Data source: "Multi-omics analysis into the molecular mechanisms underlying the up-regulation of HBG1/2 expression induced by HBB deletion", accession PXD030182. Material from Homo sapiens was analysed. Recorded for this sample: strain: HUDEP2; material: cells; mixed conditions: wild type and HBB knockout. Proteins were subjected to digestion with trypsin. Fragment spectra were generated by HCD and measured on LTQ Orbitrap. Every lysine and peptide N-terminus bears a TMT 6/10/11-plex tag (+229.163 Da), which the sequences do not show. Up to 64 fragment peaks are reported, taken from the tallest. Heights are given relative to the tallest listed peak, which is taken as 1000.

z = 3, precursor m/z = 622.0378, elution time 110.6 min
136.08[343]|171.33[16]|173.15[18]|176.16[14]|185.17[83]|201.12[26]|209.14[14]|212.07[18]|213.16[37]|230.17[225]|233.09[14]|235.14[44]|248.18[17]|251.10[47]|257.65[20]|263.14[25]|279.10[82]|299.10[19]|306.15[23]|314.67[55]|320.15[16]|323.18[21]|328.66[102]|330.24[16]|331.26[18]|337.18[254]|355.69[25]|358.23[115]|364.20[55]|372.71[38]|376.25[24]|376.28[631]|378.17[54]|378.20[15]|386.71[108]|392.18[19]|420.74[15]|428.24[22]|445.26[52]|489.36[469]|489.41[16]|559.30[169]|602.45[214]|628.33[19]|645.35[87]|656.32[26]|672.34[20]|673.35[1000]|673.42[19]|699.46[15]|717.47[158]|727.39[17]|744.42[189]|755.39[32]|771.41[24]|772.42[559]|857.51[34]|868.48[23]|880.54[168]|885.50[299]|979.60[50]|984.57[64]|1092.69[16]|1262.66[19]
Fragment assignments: b4 673.35 | y1 376.28 | b5 772.42 | y2 489.36 | Y immonium 136.08 | b6 885.50 | cleaved tag 230.17 | y3 602.45 | a5 744.42 | b3 559.30 | y5 880.54 | y4 717.47 | b1 358.23 | a4 645.35 | int VL-CO 185.17 | int YD 279.10 | b7 984.57 | int VYD 378.17 | b2 445.26 | y6 979.60 | int YD-CO 251.10 | int VY-CO 235.14 | int VL 213.16 | a6 857.51 | b5-NH3 755.39 | b4-NH3 656.32 | int VY 263.14 | b6-NH3 868.48 | b2-NH3 428.24 | int YDL 392.18 | b9 1262.66 | y7 1092.69 | a1 330.24 | y4-H2O 699.46
Best candidate: QSNNVLVYDLLK
Reliability: 99%
Modifications: only the fixed ones | Formula: C79[13C]8H144N18[15N]2O24 | From protein: M-phase phosphoprotein 8 (MPHOSPH8, Q99549) | Organism: Homo sapiens | Measured neutral mass: 1863.092 Da